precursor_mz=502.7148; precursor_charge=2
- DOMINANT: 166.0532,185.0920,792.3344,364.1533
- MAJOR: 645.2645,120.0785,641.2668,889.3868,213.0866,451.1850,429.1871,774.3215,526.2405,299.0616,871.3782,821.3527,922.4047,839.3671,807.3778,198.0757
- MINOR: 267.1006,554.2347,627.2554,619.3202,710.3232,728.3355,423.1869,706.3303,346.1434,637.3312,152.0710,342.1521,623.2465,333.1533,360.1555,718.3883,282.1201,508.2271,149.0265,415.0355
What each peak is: 166.0532 is y1; 267.1006 is y2; 364.1533 is y3; 451.1850 is y4; 645.2645 is y6; 792.3344 is y7; 889.3868 is y8; 213.0866 is b2; 360.1555 is b3; 554.2347 is b5; 641.2668 is b6; 839.3671 is b8; 346.1434 is y3-18; 627.2554 is y6-18; 728.3355 is y7-64; 774.3215 is y7-18; 871.3782 is y8-18; 821.3527 is b8-18; 185.0920 is a2; 526.2405 is a5; 282.1201 is int. GHS; 429.1871 is int. FGHS; 120.0785 is imm. F
Hits:
1. DPFGHSPTM(ox) (prob. 99%)
Chemical formula: C43H61N11O15S
Calculated monoisotopic mass: 1003.4069 Da
Matched intensity: 76%
Bond coverage: 7 of 8
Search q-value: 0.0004
Species: Homo sapiens
Observed mass: 1003.415 Da

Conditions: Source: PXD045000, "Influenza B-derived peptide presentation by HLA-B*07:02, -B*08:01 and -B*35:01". The biological source of the sample is Homo sapiens. Sample conditions: strain: C1R.B*35:01; material: B-lymphoblastoid cells; genotype: transfected with HLA-B*35:01; treatment: uninfected; extract: HLA class I peptides immunopurified with W6/32 antibody; fraction: pool 5. Digestion enzyme: none used. Instrument = Q Exactive.